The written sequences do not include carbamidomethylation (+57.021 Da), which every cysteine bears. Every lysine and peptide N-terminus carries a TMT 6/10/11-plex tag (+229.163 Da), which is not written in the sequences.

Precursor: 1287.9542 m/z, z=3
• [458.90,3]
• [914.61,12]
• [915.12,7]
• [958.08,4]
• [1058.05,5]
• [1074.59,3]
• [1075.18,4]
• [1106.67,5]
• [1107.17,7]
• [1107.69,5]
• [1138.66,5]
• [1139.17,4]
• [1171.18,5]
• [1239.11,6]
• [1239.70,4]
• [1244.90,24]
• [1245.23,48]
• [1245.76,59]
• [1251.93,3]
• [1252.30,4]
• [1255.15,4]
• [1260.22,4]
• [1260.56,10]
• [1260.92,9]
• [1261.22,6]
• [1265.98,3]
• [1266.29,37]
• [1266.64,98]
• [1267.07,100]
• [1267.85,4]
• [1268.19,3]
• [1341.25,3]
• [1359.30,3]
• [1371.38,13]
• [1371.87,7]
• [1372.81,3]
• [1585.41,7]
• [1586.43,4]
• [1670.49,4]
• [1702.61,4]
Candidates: unassigned

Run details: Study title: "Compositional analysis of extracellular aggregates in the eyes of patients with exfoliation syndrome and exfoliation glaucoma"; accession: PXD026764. The biological material was derived from Homo sapiens. The sample: material: lens capsule; fraction: 29% acetonitrile elution step. Proteins were digested with trypsin. Instrument used: Orbitrap Fusion. Fragmentation used: CID. Fragment m/z values are accurate only to about 0.5.